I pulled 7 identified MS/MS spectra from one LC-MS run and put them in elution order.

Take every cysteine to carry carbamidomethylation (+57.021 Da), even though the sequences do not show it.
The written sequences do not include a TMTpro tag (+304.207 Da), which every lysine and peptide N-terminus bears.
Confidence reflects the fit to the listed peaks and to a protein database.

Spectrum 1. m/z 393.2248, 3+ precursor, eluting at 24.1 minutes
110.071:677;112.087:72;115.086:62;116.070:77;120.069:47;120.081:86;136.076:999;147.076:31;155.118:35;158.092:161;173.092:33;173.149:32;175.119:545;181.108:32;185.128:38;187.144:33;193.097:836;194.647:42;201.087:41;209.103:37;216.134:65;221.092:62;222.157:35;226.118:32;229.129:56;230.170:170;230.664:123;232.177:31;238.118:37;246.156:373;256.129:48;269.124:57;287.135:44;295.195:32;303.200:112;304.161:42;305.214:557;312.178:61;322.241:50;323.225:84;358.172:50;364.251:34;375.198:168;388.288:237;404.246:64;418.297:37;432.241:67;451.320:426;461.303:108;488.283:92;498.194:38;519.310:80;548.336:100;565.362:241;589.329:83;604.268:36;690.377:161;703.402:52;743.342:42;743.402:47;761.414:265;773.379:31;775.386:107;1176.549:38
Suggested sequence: IRENDAR
Certainty: 0.90
Annotation:
110.071:677 [?];112.087:72 [R-NH3 immonium];115.086:62 [?];116.070:77 [?];120.069:47 [?];120.081:86 [?];136.076:999 [?];147.076:31 [?];155.118:35 [?];158.092:161 [y1-NH3+];173.092:33 [?];173.149:32 [?];175.119:545 [y1+];181.108:32 [?];185.128:38 [?];187.144:33 [?];193.097:836 [?];194.647:42 [?];201.087:41 [?];209.103:37 [?];216.134:65 [?];221.092:62 [?];222.157:35 [?];226.118:32 [?];229.129:56 [y2-NH3+];230.170:170 [?];230.664:123 [?];232.177:31 [?];238.118:37 [y4++];246.156:373 [y2+];256.129:48 [?];269.124:57 [?];287.135:44 [?];295.195:32 [?];303.200:112 [?];304.161:42 [?];305.214:557 [tag ion];312.178:61 [?];322.241:50 [?];323.225:84 [?];358.172:50 [?];364.251:34 [?];375.198:168 [?];388.288:237 [?];404.246:64 [?];418.297:37 [b1+];432.241:67 [?];451.320:426 [?];461.303:108 [?];488.283:92 [?];498.194:38 [?];519.310:80 [?];548.336:100 [?];565.362:241 [?];589.329:83 [precursor++];604.268:36 [y5+];690.377:161 [?];703.402:52 [?];743.342:42 [y6-NH3+];743.402:47 [?];761.414:265 [?];773.379:31 [?];775.386:107 [?];1176.549:38 [?]

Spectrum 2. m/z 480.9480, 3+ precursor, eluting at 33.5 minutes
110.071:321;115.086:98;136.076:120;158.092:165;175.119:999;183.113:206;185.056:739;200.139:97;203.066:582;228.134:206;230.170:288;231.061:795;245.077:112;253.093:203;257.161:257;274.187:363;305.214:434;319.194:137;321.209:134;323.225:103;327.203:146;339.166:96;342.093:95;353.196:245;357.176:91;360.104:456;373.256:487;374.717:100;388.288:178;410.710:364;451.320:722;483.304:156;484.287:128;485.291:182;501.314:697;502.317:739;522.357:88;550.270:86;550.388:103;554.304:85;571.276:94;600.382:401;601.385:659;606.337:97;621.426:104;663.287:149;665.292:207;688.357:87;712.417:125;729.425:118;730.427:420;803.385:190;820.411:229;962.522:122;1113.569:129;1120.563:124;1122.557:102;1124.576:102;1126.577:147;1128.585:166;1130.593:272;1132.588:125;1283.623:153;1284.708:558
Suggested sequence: REDDAVK
Certainty: 0.90
Annotation:
110.071:321 [?];115.086:98 [?];136.076:120 [?];158.092:165 [?];175.119:999 [?];183.113:206 [?];185.056:739 [?];200.139:97 [?];203.066:582 [?];228.134:206 [?];230.170:288 [?];231.061:795 [?];245.077:112 [?];253.093:203 [?];257.161:257 [?];274.187:363 [?];305.214:434 [tag ion];319.194:137 [?];321.209:134 [?];323.225:103 [?];327.203:146 [?];339.166:96 [?];342.093:95 [?];353.196:245 [b3++];357.176:91 [?];360.104:456 [?];373.256:487 [?];374.717:100 [?];388.288:178 [?];410.710:364 [b4++];451.320:722 [y1+];483.304:156 [?];484.287:128 [?];485.291:182 [?];501.314:697 [?];502.317:739 [?];522.357:88 [?];550.270:86 [?];550.388:103 [y2+];554.304:85 [?];571.276:94 [?];600.382:401 [?];601.385:659 [?];606.337:97 [?];621.426:104 [y3+];663.287:149 [?];665.292:207 [?];688.357:87 [b3-NH3+];712.417:125 [?];729.425:118 [?];730.427:420 [?];803.385:190 [b4-NH3+];820.411:229 [b4+];962.522:122 [?];1113.569:129 [?];1120.563:124 [?];1122.557:102 [?];1124.576:102 [?];1126.577:147 [?];1128.585:166 [?];1130.593:272 [?];1132.588:125 [?];1283.623:153 [?];1284.708:558 [?]

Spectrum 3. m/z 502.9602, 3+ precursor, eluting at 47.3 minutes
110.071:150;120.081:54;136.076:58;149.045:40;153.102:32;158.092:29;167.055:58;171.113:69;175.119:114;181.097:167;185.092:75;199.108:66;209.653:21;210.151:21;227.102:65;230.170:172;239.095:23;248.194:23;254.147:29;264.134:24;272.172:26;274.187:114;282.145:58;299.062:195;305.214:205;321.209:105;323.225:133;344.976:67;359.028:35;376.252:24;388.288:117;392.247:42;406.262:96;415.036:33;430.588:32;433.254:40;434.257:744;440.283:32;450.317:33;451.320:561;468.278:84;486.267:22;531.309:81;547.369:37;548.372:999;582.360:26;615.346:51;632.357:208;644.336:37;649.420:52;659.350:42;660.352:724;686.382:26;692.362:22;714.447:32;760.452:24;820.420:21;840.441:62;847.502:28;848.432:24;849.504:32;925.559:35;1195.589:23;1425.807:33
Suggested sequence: EPEPTTPK
Certainty: 0.99
Annotation:
110.071:150 [?];120.081:54 [?];136.076:58 [?];149.045:40 [?];153.102:32 [?];158.092:29 [?];167.055:58 [?];171.113:69 [PT-CO internal];175.119:114 [?];181.097:167 [PT-H2O internal];185.092:75 [?];199.108:66 [PT internal];209.653:21 [?];210.151:21 [?];227.102:65 [PE internal];230.170:172 [?];239.095:23 [?];248.194:23 [?];254.147:29 [?];264.134:24 [?];272.172:26 [?];274.187:114 [?];282.145:58 [?];299.062:195 [?];305.214:205 [tag ion];321.209:105 [?];323.225:133 [?];344.976:67 [?];359.028:35 [?];376.252:24 [?];388.288:117 [?];392.247:42 [?];406.262:96 [a1+];415.036:33 [?];430.588:32 [?];433.254:40 [?];434.257:744 [b1+];440.283:32 [?];450.317:33 [?];451.320:561 [y1+];468.278:84 [?];486.267:22 [?];531.309:81 [b2+];547.369:37 [?];548.372:999 [y2+];582.360:26 [?];615.346:51 [?];632.357:208 [a3+];644.336:37 [?];649.420:52 [y3+];659.350:42 [?];660.352:724 [b3+];686.382:26 [?];692.362:22 [?];714.447:32 [?];760.452:24 [?];820.420:21 [?];840.441:62 [b5-H2O+];847.502:28 [?];848.432:24 [?];849.504:32 [?];925.559:35 [?];1195.589:23 [?];1425.807:33 [?]

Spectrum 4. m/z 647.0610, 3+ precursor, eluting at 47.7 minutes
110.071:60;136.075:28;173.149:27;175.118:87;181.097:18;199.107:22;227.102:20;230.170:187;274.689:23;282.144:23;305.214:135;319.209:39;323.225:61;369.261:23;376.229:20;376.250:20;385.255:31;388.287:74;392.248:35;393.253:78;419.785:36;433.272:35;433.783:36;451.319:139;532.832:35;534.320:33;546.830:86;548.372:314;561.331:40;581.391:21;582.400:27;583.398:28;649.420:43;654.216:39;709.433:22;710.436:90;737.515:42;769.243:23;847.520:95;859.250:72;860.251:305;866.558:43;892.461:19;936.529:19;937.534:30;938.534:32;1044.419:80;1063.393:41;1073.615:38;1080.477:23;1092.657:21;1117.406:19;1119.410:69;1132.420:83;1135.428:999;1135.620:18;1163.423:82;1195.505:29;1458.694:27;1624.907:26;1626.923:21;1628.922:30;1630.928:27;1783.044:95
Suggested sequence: KEPEPTTPK
Certainty: 0.99
Annotation:
110.071:60 [?];136.075:28 [?];173.149:27 [?];175.118:87 [?];181.097:18 [?];199.107:22 [?];227.102:20 [?];230.170:187 [?];274.689:23 [y2++];282.144:23 [?];305.214:135 [tag ion];319.209:39 [?];323.225:61 [?];369.261:23 [b1++];376.229:20 [?];376.250:20 [?];385.255:31 [?];388.287:74 [?];392.248:35 [?];393.253:78 [?];419.785:36 [?];433.272:35 [?];433.783:36 [b2++];451.319:139 [y1+];532.832:35 [?];534.320:33 [?];546.830:86 [b4++];548.372:314 [y2+];561.331:40 [?];581.391:21 [?];582.400:27 [?];583.398:28 [?];649.420:43 [y3+];654.216:39 [?];709.433:22 [?];710.436:90 [?];737.515:42 [b1+];769.243:23 [?];847.520:95 [y5+];859.250:72 [?];860.251:305 [?];866.558:43 [b2+];892.461:19 [?];936.529:19 [?];937.534:30 [?];938.534:32 [?];1044.419:80 [?];1063.393:41 [?];1073.615:38 [y7+];1080.477:23 [?];1092.657:21 [b4+];1117.406:19 [?];1119.410:69 [?];1132.420:83 [?];1135.428:999 [?];1135.620:18 [?];1163.423:82 [?];1195.505:29 [?];1458.694:27 [?];1624.907:26 [?];1626.923:21 [?];1628.922:30 [?];1630.928:27 [?];1783.044:95 [?]

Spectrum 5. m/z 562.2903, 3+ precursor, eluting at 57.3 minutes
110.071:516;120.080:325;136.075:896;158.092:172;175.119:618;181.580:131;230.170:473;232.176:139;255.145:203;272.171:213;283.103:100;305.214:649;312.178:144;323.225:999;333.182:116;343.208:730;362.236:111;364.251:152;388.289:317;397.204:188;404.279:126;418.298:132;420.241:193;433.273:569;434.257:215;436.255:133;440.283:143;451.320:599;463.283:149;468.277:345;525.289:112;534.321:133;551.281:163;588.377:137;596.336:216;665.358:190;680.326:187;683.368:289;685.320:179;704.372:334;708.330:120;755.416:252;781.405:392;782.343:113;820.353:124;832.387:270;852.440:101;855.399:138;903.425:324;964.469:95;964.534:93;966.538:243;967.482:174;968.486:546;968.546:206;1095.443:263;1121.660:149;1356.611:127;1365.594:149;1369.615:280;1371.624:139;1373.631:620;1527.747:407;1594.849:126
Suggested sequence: QYSVAFCNHVR
Certainty: 0.98
Annotation:
110.071:516 [H immonium];120.080:325 [F immonium];136.075:896 [Y immonium];158.092:172 [y1-NH3+];175.119:618 [y1+];181.580:131 [?];230.170:473 [?];232.176:139 [?];255.145:203 [?];272.171:213 [?];283.103:100 [?];305.214:649 [tag ion];312.178:144 [?];323.225:999 [?];333.182:116 [?];343.208:730 [?];362.236:111 [?];364.251:152 [?];388.289:317 [?];397.204:188 [?];404.279:126 [?];418.298:132 [?];420.241:193 [?];433.273:569 [b1+];434.257:215 [?];436.255:133 [?];440.283:143 [?];451.320:599 [?];463.283:149 [?];468.277:345 [?];525.289:112 [y4+];534.321:133 [?];551.281:163 [?];588.377:137 [?];596.336:216 [b2+];665.358:190 [b3-H2O+];680.326:187 [?];683.368:289 [b3+];685.320:179 [y5+];704.372:334 [?];708.330:120 [?];755.416:252 [?];781.405:392 [?];782.343:113 [?];820.353:124 [?];832.387:270 [y6+];852.440:101 [?];855.399:138 [?];903.425:324 [y7+];964.469:95 [?];964.534:93 [?];966.538:243 [?];967.482:174 [?];968.486:546 [?];968.546:206 [?];1095.443:263 [?];1121.660:149 [?];1356.611:127 [?];1365.594:149 [?];1369.615:280 [?];1371.624:139 [?];1373.631:620 [?];1527.747:407 [?];1594.849:126 [?]

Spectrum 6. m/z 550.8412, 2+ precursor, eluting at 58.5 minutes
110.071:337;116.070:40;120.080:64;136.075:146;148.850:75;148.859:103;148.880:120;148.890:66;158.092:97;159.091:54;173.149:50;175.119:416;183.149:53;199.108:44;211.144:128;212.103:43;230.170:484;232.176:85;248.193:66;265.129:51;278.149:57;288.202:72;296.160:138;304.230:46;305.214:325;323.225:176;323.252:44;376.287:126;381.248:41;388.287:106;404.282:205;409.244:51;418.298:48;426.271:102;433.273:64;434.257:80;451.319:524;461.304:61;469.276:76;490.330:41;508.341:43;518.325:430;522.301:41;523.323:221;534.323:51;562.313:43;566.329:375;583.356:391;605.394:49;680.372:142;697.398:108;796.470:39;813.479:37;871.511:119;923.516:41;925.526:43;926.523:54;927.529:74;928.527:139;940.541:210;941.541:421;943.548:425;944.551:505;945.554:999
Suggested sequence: VNPPTLR
Certainty: 0.95
Annotation:
110.071:337 [?];116.070:40 [?];120.080:64 [?];136.075:146 [?];148.850:75 [?];148.859:103 [?];148.880:120 [?];148.890:66 [?];158.092:97 [y1-NH3+];159.091:54 [?];173.149:50 [?];175.119:416 [y1+];183.149:53 [?];199.108:44 [?];211.144:128 [?];212.103:43 [?];230.170:484 [?];232.176:85 [?];248.193:66 [?];265.129:51 [?];278.149:57 [PPT-H2O internal];288.202:72 [y2+];296.160:138 [PPT internal];304.230:46 [?];305.214:325 [tag ion];323.225:176 [?];323.252:44 [?];376.287:126 [a1+];381.248:41 [?];388.287:106 [?];404.282:205 [b1+];409.244:51 [PPTL internal];418.298:48 [?];426.271:102 [?];433.273:64 [?];434.257:80 [?];451.319:524 [?];461.304:61 [?];469.276:76 [y4-NH3+];490.330:41 [a2+];508.341:43 [?];518.325:430 [b2+];522.301:41 [?];523.323:221 [?];534.323:51 [?];562.313:43 [?];566.329:375 [y5-NH3+];583.356:391 [y5+];605.394:49 [?];680.372:142 [y6-NH3+];697.398:108 [y6+];796.470:39 [?];813.479:37 [b5+];871.511:119 [?];923.516:41 [?];925.526:43 [?];926.523:54 [?];927.529:74 [?];928.527:139 [?];940.541:210 [?];941.541:421 [?];943.548:425 [?];944.551:505 [?];945.554:999 [?]

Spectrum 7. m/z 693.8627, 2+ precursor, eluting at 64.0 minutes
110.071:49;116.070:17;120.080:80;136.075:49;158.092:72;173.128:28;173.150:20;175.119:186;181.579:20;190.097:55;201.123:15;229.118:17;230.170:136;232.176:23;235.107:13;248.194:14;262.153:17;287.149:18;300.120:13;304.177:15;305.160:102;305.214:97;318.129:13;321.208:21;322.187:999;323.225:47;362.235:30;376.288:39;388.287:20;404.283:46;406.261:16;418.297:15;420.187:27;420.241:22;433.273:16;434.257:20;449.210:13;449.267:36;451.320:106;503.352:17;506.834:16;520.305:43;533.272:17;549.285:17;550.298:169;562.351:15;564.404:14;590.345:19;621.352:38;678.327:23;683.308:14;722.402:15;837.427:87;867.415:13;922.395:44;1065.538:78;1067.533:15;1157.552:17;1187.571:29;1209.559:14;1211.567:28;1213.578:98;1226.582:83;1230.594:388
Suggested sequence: GSATTDLDFR
Certainty: 0.99
Annotation:
110.071:49 [?];116.070:17 [?];120.080:80 [F immonium];136.075:49 [?];158.092:72 [y1-NH3+];173.128:28 [?];173.150:20 [?];175.119:186 [y1+];181.579:20 [?];190.097:55 [?];201.123:15 [DL-CO internal];229.118:17 [DL internal];230.170:136 [?];232.176:23 [?];235.107:13 [?];248.194:14 [?];262.153:17 [?];287.149:18 [?];300.120:13 [TTD-H2O internal];304.177:15 [y2-H2O+];305.160:102 [y2-NH3+];305.214:97 [tag ion];318.129:13 [TTD internal];321.208:21 [?];322.187:999 [y2+];323.225:47 [?];362.235:30 [b1+];376.288:39 [?];388.287:20 [?];404.283:46 [?];406.261:16 [?];418.297:15 [?];420.187:27 [y3-NH3+];420.241:22 [?];433.273:16 [?];434.257:20 [?];449.210:13 [?];449.267:36 [b2+];451.320:106 [?];503.352:17 [?];506.834:16 [?];520.305:43 [b3+];533.272:17 [y4-NH3+];549.285:17 [?];550.298:169 [y4+];562.351:15 [?];564.404:14 [?];590.345:19 [?];621.352:38 [b4+];678.327:23 [?];683.308:14 [?];722.402:15 [b5+];837.427:87 [b6+];867.415:13 [y7+];922.395:44 [?];1065.538:78 [b8+];1067.533:15 [?];1157.552:17 [?];1187.571:29 [?];1209.559:14 [?];1211.567:28 [?];1213.578:98 [?];1226.582:83 [?];1230.594:388 [?]

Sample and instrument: This one is from Mus musculus. Conditions of this sample: material: chondrocytes; extract: total protein (unenriched); fraction: 06. The protease used was trypsin. Acquisition was done on Orbitrap Fusion Lumos.